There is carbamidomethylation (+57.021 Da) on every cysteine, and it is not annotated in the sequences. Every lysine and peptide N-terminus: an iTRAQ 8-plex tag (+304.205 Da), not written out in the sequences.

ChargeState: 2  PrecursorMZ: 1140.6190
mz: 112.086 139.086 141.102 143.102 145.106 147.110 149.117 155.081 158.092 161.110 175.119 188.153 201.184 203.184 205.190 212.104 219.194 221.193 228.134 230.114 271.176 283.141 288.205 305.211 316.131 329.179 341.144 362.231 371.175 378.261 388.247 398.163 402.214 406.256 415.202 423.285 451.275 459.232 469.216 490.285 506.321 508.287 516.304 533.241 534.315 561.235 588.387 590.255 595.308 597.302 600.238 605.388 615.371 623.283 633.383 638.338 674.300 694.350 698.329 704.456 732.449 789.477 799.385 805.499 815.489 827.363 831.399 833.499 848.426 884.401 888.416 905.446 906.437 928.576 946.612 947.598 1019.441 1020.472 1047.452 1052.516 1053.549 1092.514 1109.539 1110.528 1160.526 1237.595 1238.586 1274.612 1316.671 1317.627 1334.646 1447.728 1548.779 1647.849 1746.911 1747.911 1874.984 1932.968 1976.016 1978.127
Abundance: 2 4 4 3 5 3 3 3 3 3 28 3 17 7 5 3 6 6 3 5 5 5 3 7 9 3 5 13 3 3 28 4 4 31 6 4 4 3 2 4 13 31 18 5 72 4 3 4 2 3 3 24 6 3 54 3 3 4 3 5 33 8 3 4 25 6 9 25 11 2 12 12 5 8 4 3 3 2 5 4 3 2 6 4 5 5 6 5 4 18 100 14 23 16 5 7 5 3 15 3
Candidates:
1) TQVVTIPGAGFGPGGEGYLR [firm]
Modified residues: only the fixed ones | Formula: C96[13C]7H162N27[15N]O30 | Precursor error: +0.8 ppm | Bond coverage: 15 of 19 | Order not shown by the fragments: G8-A9, P13-G14, G15-E16, G17-Y18
Peak identities: 175.12 is y1, 288.21 is y2, 508.29 is y4, 694.35 is y6, 848.43 is y8, 905.45 is y9, 1052.52 is y10, 1109.54 is y11, 1237.60 is y13, 1334.65 is y14, 1447.73 is y15, 1548.78 is y16, 1647.85 is y17, 1746.91 is y18, 1874.98 is y19, 406.26 is b1, 534.32 is b2, 633.38 is b3, 732.45 is b4, 833.50 is b5, 158.09 is y1-NH3, 271.18 is y2-NH3, 831.40 is y8-NH3, 888.42 is y9-NH3, 1092.51 is y11-NH3, 1317.63 is y14-NH3, 516.30 is b2-H2O, 615.37 is b3-H2O, 815.49 is b5-H2O, 928.58 is b6-H2O, 1976.02 is b18-NH3, 378.26 is a1, 506.32 is a2, 605.39 is a3, 704.46 is a4, 155.08 is internal PG, 212.10 is internal GPG, 228.13 is internal QV, 283.14 is internal PGAG, 341.14 is internal PGGE, 398.16 is internal PGGEG, 112.09 is R-NH3 immonium, 305.21 is intact tag, 1747.91 is y18 iso1

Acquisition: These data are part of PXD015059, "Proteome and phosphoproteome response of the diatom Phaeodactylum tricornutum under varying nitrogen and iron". The sample analysed here came from Phaeodactylum tricornutum. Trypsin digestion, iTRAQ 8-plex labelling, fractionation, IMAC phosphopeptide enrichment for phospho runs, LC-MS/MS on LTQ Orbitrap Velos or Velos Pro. The sample: material: cells. Cleavage enzyme: trypsin. The mass spectrometer was LTQ Orbitrap Velos.